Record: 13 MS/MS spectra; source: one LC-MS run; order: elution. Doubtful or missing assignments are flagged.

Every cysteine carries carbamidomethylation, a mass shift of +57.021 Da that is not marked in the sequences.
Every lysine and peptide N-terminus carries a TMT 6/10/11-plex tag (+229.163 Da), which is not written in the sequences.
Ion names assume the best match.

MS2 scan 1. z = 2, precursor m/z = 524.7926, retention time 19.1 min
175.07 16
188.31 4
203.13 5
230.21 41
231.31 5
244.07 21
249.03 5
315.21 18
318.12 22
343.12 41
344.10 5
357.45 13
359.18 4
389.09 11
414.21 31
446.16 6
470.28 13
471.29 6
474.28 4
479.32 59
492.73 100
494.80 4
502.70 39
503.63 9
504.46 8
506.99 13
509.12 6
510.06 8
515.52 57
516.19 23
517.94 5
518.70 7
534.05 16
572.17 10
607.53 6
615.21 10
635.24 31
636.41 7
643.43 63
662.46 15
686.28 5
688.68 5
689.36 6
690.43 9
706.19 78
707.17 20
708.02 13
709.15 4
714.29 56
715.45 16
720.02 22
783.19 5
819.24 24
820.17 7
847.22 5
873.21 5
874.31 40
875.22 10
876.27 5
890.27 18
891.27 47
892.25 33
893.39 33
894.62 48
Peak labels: 175.07 [y1] | 534.05 [y5] | 635.24 [y6] | 706.19 [y7] | 343.12 [b1] | 414.21 [b2] | 572.17 [b4] | 714.29 [b6] | 874.31 [b7] | 389.09 [y3-NH3] | 315.21 [a1] | 686.28 [a6] | 515.52 [precursor-H2O++] | 636.41 [y6 13C] | 707.17 [y7 13C] | 715.45 [b6 13C] | 875.22 [b7 13C]
Best hit: LATGAACR - almost certain

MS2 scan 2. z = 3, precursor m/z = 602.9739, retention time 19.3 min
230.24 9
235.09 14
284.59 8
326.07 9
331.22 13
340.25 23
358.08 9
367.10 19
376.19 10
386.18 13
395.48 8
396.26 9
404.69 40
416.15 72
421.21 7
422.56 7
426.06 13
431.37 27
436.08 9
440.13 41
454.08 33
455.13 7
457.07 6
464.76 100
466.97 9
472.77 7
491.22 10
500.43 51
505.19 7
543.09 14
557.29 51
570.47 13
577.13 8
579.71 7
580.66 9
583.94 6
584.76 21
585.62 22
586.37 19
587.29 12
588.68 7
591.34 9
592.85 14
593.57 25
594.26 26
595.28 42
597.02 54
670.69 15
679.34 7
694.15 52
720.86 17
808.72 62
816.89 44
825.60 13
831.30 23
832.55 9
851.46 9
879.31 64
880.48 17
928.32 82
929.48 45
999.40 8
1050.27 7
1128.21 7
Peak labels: 466.97 [y3] | 595.28 [y4] | 694.15 [y5] | 831.30 [y6] | 416.15 [y6++] | 928.32 [y7] | 464.76 [y7++] | 999.40 [y8] | 500.43 [y8++] | 720.86 [y12++] | 367.10 [b1] | 454.08 [b2] | 679.34 [b4] | 340.25 [b4++] | 404.69 [b5++] | 879.31 [b6] | 440.13 [b6++] | 557.29 [b8++] | 670.69 [b10++] | 816.89 [b12++] | 577.13 [y4-H2O] | 491.22 [y8-H2O++] | 436.08 [b2-H2O] | 426.06 [a2] | 597.02 [precursor-H2O+++] | 455.13 [b2 13C] | 880.48 [b6 13C] | 929.48 [y7 13C]
Best hit: HSPQEAPHVQYER - almost certain

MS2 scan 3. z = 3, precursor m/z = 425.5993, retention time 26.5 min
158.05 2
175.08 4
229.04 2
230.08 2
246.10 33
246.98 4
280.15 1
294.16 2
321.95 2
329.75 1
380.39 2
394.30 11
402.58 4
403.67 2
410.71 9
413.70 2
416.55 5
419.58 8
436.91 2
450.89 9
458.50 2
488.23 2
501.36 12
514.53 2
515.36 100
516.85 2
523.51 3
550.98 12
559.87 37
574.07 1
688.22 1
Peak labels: 175.08 [y1] | 246.10 [y2] | 488.23 [y4] | 394.30 [b3++] | 450.89 [b4++] | 515.36 [b5++] | 550.98 [b6++] | 229.04 [y2-NH3] | 419.58 [precursor-H2O+++]
Best hit: KAEIEAR - about even / KAELEAR - less likely

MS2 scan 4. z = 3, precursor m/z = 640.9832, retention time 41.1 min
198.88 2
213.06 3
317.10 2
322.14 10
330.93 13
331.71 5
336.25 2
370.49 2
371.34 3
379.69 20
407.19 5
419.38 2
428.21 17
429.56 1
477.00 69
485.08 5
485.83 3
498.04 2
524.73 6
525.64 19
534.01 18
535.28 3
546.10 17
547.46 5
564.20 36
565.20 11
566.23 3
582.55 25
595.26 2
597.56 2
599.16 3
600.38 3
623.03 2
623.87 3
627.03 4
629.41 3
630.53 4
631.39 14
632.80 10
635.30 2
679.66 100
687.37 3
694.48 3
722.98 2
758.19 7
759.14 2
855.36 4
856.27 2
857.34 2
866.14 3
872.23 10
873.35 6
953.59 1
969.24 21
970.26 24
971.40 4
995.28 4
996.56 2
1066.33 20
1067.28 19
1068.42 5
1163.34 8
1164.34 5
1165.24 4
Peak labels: 872.23 [y8] | 969.24 [y9] | 485.08 [y9++] | 1066.33 [y10] | 534.01 [y10++] | 1163.34 [y11] | 582.55 [y11++] | 679.66 [y13++] | 317.10 [b1] | 477.00 [b2] | 564.20 [b3] | 330.93 [b4++] | 379.69 [b5++] | 855.36 [b6] | 525.64 [b8++] | 546.10 [b3-H2O] | 565.20 [b3 13C] | 856.27 [b6 13C] | 873.35 [y8 13C] | 1164.34 [y11 13C]
Best hit: SCSPPPPPPEPTSEGR - almost certain

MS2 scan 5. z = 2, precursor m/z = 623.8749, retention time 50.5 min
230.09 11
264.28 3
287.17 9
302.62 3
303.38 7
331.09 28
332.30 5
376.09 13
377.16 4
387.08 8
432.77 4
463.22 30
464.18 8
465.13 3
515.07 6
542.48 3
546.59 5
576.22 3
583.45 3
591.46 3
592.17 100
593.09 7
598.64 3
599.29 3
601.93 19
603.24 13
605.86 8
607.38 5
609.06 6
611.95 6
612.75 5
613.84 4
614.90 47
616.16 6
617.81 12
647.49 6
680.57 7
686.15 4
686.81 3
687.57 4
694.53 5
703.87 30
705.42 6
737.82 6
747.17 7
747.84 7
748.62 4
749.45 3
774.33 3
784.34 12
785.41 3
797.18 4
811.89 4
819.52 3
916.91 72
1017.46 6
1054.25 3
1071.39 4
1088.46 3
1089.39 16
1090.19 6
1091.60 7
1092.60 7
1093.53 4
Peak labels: 376.09 [y1] | 463.22 [y2] | 592.17 [y3] | 705.42 [y4] | 819.52 [y5] | 331.09 [b1] | 784.34 [b5] | 614.90 [precursor-H2O++] | 377.16 [y1 13C] | 464.18 [y2 13C] | 593.09 [y3 13C] | 785.41 [b5 13C]
Best hit: TPNLESK - highly likely

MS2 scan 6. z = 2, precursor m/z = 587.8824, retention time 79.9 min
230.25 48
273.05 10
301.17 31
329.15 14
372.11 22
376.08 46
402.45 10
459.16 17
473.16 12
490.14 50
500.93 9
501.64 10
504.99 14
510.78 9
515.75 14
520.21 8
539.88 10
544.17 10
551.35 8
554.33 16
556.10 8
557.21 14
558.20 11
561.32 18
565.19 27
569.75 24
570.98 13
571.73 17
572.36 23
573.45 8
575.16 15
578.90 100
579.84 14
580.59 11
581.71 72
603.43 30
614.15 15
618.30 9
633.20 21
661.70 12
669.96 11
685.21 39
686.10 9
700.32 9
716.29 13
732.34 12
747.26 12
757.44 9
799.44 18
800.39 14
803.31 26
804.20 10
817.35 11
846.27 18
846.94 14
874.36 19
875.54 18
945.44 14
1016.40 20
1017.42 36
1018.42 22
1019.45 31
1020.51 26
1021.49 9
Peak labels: 376.08 [y1] | 490.14 [y2] | 603.43 [y3] | 716.29 [y4] | 803.31 [y5] | 874.36 [y6] | 301.17 [b1] | 372.11 [b2] | 459.16 [b3] | 572.36 [b4] | 685.21 [b5] | 799.44 [b6] | 473.16 [y2-NH3] | 273.05 [a1] | 578.90 [precursor-H2O++] | 573.45 [b4 13C] | 686.10 [b5 13C] | 804.20 [y5 13C]
Best hit: AASLLNK - almost certain

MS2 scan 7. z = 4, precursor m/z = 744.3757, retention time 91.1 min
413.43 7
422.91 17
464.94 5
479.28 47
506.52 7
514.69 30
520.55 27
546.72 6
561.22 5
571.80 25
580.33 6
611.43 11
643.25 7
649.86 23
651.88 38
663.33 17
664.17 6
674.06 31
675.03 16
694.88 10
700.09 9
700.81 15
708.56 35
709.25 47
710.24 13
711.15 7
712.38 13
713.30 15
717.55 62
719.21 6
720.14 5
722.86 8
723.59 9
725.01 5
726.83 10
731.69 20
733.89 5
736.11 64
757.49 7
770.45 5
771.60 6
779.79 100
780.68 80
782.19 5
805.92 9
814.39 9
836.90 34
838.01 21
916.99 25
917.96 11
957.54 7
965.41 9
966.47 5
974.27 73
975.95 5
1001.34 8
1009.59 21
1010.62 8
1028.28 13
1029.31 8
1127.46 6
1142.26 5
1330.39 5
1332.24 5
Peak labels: 712.38 [y6] | 561.22 [y10++] | 731.69 [y13++] | 779.79 [y14++] | 520.55 [y14+++] | 836.90 [y15++] | 916.99 [y16++] | 974.27 [y17++] | 649.86 [y17+++] | 1009.59 [y18++] | 643.25 [b3] | 422.91 [b5++] | 957.54 [b6] | 479.28 [b6++] | 571.80 [b8++] | 651.88 [b9++] | 709.25 [b10++] | 757.49 [b11++] | 814.39 [b12++]
Best hit: HIYSNLANCNPNPENPVVVDHSVR - highly likely

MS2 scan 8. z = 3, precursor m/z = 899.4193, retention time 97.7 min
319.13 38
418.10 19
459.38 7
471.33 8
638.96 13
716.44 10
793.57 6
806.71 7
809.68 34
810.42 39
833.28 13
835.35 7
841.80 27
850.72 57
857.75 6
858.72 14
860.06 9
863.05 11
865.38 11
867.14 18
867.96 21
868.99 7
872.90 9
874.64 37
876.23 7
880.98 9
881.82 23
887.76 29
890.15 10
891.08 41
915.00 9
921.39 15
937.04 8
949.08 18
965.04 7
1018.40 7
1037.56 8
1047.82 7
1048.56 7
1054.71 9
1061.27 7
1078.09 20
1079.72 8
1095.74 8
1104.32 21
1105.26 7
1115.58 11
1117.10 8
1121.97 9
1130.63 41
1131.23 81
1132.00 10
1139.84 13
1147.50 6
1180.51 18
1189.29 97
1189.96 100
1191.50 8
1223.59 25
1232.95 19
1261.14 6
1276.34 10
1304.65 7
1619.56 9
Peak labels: 319.13 [y3] | 418.10 [y4] | 949.08 [y9] | 1078.09 [y10] | 1191.50 [y11] | 860.06 [b5] | 1018.40 [b7] | 1147.50 [b8] | 1276.34 [b9] | 809.68 [b12++] | 874.64 [b13++] | 1139.84 [b18++] | 1189.96 [b19++] | 1232.95 [b20++] | 1061.27 [y10-NH3] | 1047.82 [y19-H2O++] | 865.38 [b13-H2O++] | 1131.23 [b18-H2O++] | 1180.51 [b19-H2O++] | 1104.32 [b17++ or y20-H2O++]
Best hit: QILEM(ox)SAEEDNLEEDDTAVSGR - highly likely

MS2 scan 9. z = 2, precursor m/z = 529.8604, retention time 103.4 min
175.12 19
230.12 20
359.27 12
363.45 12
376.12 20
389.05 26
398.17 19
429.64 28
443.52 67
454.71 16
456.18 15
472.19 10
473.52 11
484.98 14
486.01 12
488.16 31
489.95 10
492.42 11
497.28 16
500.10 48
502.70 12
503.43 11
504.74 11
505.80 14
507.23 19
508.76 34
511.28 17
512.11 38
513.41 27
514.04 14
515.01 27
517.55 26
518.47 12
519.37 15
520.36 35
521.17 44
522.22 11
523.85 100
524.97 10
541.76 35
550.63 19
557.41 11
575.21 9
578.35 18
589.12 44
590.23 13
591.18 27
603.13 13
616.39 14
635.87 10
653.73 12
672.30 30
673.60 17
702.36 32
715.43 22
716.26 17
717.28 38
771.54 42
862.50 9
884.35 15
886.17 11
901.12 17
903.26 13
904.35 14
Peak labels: 175.12 [y1] | 456.18 [b2] | 557.41 [b3] | 771.54 [b5] | 521.17 [precursor-H2O++]
Best hit: LITTLLR - less likely / ILTTIIR - less likely / IITTILR - less likely

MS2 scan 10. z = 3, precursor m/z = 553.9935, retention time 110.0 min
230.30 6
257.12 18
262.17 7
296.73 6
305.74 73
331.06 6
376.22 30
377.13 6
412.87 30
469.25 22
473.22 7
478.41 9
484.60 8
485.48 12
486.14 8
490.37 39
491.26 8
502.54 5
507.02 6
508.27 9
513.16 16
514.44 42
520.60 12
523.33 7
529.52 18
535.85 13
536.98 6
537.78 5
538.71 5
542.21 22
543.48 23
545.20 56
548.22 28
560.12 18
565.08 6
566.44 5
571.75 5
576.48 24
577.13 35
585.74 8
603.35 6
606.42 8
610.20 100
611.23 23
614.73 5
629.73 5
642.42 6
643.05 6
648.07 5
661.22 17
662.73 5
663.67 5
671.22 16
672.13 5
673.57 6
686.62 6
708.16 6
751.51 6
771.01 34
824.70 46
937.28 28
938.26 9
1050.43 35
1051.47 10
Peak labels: 376.22 [y1] | 513.16 [y2] | 257.12 [y2++] | 610.20 [y3] | 305.74 [y3++] | 577.13 [y8++] | 507.02 [b2] | 661.22 [b4] | 412.87 [b5++] | 937.28 [b6] | 469.25 [b6++] | 1050.43 [b7] | 548.22 [precursor-H2O+++] | 377.13 [y1 13C] | 611.23 [y3 13C] | 938.26 [b6 13C] | 1051.47 [b7 13C]
Best hit: YNPGYLLPHK - almost certain

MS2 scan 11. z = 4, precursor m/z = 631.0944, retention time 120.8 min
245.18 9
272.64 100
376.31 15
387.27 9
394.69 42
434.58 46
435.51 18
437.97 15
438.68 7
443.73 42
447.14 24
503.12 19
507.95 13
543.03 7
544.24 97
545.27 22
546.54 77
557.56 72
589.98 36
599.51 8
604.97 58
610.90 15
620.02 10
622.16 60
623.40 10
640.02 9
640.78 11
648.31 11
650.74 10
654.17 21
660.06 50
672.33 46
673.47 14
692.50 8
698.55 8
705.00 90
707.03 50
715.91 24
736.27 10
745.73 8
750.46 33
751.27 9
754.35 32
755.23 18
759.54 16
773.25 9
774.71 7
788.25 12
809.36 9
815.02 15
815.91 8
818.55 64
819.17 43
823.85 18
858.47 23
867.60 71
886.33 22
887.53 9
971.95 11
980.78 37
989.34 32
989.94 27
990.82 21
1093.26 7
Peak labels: 376.31 [y1] | 447.14 [y2] | 788.25 [y5] | 394.69 [y5++] | 438.68 [y6++] | 589.98 [y9++] | 640.78 [y10++] | 705.00 [y11++] | 754.35 [y12++] | 818.55 [y13++] | 773.25 [b6] | 886.33 [b7] | 622.16 [b10++] | 715.91 [b12++] | 759.54 [b13++] | 823.85 [b14++] | 867.60 [b15++] | 707.03 [b12-H2O++] | 750.46 [b13-H2O++] | 815.02 [b14-H2O++] | 272.64 [y3++ or b4++] | 544.24 [y3 or b4] | 672.33 [b5 or b11++] | 989.34 [y16++ or b17++] | 887.53 [b7 13C]
Best hit: VTGGQTIQVETSSESPFPAK - almost certain

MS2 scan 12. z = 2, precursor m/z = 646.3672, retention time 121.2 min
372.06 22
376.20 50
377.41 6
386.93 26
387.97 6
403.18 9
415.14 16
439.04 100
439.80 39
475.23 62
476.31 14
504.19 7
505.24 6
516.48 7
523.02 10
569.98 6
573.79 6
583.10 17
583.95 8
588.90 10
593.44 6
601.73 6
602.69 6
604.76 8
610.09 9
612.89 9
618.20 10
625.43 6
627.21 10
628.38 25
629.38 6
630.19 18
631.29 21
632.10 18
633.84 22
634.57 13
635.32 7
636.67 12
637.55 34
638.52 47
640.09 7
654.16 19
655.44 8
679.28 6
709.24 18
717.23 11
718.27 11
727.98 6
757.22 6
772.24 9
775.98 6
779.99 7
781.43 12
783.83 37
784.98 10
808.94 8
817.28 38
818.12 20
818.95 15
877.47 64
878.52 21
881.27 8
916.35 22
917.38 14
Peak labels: none
Best hit: unknown

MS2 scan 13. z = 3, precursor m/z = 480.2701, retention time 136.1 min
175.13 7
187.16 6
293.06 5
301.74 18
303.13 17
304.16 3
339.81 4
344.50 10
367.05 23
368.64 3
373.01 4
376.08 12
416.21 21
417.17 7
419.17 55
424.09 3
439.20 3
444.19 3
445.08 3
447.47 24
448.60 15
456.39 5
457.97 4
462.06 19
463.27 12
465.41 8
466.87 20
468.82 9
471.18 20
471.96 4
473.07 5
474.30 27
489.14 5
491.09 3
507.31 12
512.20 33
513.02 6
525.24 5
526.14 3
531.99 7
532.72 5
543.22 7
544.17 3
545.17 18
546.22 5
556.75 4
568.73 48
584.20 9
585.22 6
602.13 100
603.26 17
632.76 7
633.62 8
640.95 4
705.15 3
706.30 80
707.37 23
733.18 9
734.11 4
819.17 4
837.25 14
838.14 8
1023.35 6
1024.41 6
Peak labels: 175.13 [y1] | 303.13 [y2] | 416.21 [y3] | 545.17 [y4] | 602.13 [y5] | 301.74 [y5++] | 733.18 [y6] | 367.05 [y6++] | 456.39 [b2] | 543.22 [b3] | 706.30 [b4] | 837.25 [b5] | 419.17 [b5++] | 447.47 [b6++] | 1023.35 [b7] | 512.20 [b7++] | 568.73 [b8++] | 632.76 [b9++] | 584.20 [y5-H2O] | 525.24 [b3-H2O] | 474.30 [precursor-H2O+++] | 417.17 [y3 13C] | 544.17 [b3 13C] | 546.22 [y4 13C] | 603.26 [y5 13C] | 707.37 [b4 13C] | 734.11 [y6 13C] | 838.14 [b5 13C]
Best hit: ILSYMGELQR - almost certain

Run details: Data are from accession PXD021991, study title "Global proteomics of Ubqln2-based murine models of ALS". Species listed for the study: Homo sapiens and Mus musculus. Conditions of this sample: material: hippocampus; tmt channels: Ubqln2 knockout and wild type littermates mixed; method: TMT10-plex SPS-MS3, Orbitrap Fusion; fraction: 6. The protein sample was treated with trypsin for digestion. Peptides were fragmented with CID. Fragments were measured at unit resolution, so match them within 0.5 m/z.